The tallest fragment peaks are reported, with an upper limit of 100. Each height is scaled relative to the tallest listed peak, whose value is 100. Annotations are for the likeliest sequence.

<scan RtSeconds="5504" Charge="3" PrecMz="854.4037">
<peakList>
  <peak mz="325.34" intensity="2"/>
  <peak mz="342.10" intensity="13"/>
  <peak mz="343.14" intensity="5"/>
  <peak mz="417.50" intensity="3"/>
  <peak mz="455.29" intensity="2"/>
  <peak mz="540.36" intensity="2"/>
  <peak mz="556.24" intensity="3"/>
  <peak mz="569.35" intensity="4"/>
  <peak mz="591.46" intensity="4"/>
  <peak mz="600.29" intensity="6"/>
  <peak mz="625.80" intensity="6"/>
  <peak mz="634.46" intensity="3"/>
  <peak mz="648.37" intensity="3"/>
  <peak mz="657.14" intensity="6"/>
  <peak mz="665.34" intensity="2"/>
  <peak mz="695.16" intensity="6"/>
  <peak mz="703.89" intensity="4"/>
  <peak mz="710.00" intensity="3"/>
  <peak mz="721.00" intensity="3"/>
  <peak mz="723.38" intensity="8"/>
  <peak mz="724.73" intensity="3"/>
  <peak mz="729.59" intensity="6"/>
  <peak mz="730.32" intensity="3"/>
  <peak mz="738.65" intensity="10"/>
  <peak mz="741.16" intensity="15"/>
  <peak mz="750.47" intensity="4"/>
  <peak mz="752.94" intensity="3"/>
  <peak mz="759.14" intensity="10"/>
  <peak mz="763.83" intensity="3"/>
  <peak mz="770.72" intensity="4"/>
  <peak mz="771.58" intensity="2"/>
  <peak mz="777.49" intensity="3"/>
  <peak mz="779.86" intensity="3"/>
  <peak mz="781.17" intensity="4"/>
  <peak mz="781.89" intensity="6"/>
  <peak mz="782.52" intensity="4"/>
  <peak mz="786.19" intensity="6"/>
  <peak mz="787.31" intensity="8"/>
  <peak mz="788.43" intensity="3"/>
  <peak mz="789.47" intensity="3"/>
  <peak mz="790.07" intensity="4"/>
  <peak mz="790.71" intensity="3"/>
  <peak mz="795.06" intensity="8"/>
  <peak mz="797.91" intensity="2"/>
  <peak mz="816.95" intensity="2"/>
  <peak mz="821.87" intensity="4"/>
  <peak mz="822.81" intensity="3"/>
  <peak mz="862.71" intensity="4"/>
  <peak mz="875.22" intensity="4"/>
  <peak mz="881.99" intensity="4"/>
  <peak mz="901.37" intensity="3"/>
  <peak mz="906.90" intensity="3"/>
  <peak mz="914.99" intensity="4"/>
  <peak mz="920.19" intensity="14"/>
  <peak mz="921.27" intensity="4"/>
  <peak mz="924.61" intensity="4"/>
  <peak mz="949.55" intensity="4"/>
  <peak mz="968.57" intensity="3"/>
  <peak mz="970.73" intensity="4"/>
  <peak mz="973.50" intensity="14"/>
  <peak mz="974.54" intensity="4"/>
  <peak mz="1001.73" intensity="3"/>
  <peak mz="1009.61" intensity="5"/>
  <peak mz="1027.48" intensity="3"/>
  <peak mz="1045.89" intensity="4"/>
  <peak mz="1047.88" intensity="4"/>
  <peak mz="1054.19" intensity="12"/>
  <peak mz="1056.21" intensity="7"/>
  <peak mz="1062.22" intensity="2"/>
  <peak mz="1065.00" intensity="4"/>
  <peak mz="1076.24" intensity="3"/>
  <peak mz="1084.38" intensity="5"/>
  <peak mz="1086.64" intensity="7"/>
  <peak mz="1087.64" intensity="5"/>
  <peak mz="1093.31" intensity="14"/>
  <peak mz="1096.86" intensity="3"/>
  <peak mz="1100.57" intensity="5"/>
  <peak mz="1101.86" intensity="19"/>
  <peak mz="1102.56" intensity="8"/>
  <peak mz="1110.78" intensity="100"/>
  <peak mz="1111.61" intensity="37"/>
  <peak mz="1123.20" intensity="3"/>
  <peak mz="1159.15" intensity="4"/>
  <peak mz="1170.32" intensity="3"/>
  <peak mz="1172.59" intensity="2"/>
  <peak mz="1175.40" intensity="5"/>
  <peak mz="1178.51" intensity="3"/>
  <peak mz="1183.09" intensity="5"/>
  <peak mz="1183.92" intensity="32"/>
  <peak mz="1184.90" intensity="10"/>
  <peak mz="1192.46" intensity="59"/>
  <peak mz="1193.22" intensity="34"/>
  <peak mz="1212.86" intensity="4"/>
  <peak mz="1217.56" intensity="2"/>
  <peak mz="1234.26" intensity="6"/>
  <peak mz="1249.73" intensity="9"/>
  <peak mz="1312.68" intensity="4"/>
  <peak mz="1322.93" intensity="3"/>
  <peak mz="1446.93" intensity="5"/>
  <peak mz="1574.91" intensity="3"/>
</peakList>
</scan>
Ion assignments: b22²⁺ = 1110.78, b23²⁺ = 1192.46, b22-H2O²⁺ = 1101.86, b18²⁺ = 920.19, y8 = 973.50, y2 = 342.10, b21²⁺ = 1054.19, y13²⁺ = 759.14, b15²⁺ = 738.65, y10 = 1249.73, y6 = 723.38, y9 = 1086.64, b13²⁺ = 600.29, y9 13C = 1087.64, b14 = 1312.68, y8 13C = 974.54, y4 = 569.35, b6 = 556.24, b11-H2O = 1027.48, y3 = 455.29
Call: SLGPNSC[Carbamidomethyl]SANGPGLYLIHGPNLYC[Carbamidomethyl]
Probability correct: 98%
Theoretical neutral mass: 2560.1839 Da
Mass error: +2.1 ppm
Share of listed intensity explained: 42%
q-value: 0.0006
Source protein: Hemopexin (HPX, P02790)
Taxon: Homo sapiens
Neutral mass: 2560.189 Da

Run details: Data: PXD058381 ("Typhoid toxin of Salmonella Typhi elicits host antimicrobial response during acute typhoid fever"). Derived from Homo sapiens. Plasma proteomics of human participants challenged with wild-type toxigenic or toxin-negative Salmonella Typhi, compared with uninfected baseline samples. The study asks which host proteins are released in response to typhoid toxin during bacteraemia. Experimental condition: material: blood plasma, immunodepleted of 14 abundant proteins. The peptides come from proteins digested with trypsin. Recorded with CID fragmentation (instrument: LTQ Orbitrap Elite). Fragment m/z values are accurate only to about 0.5.